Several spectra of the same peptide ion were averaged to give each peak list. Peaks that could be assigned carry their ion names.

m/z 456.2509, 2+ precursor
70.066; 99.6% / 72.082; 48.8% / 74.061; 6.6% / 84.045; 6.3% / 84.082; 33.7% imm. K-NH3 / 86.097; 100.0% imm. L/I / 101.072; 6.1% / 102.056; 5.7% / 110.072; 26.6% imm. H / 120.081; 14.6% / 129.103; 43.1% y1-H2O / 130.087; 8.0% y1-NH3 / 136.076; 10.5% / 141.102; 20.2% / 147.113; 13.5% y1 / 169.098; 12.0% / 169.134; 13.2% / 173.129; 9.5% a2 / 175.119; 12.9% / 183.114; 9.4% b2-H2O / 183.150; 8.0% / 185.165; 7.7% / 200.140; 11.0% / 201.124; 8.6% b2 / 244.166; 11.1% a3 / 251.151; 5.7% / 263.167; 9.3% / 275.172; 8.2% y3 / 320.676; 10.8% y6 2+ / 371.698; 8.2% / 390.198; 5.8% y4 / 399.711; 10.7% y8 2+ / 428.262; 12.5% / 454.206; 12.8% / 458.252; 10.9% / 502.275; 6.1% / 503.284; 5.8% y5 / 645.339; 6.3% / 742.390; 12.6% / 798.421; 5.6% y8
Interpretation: ISAHIDAGK
Confidence: 0.99
Not ruled out: none in contention
Modified residues: none; Calculated mass: 910.4872 Da; Cleavages seen: 7 of 8; Protein: Elongation factor G (fusA, P0A6M8); Residues whose order the peaks leave open: A7-G8

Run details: Species sampled: Escherichia coli. Fragmentation technique: HCD.